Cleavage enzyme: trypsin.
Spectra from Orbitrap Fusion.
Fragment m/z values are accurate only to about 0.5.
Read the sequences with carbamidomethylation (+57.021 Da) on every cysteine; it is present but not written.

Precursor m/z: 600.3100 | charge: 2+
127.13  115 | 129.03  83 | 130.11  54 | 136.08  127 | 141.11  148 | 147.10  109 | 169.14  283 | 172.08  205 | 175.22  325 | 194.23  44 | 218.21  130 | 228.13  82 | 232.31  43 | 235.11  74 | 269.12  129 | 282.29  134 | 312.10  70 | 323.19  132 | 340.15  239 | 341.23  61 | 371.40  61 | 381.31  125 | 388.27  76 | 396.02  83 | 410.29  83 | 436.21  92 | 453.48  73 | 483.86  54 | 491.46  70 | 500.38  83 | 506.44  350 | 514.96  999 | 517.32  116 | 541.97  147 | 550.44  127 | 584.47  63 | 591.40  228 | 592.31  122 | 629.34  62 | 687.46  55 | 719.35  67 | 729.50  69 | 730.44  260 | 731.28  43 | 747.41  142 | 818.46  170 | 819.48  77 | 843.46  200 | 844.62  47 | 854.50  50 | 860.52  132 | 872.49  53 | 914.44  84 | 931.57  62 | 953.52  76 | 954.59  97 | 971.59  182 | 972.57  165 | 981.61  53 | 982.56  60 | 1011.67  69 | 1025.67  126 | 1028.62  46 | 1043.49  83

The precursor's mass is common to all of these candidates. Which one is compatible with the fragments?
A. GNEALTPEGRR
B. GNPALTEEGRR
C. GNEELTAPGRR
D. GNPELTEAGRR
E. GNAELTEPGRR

It's B: GNPALTEEGRR.

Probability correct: 0.99
Explained peaks: 514.96 -> y9²⁺ | 175.22 -> y1 | 340.15 -> b4 | 591.40 -> precursor-H2O²⁺ | 172.08 -> b2 | 843.46 -> y7-NH3 | 747.41 -> y6 | 323.19 -> b4-NH3 | 860.52 -> y7 | 269.12 -> b3 | 1025.67 -> b10 | 517.32 -> y4 | 436.21 -> b5-NH3 | 500.38 -> y4-NH3 | 388.27 -> y3 | 312.10 -> a4 | 729.50 -> y6-H2O | 629.34 -> y5-NH3 | 931.57 -> y8 | 844.62 -> y7-NH3 13C | 1028.62 -> y9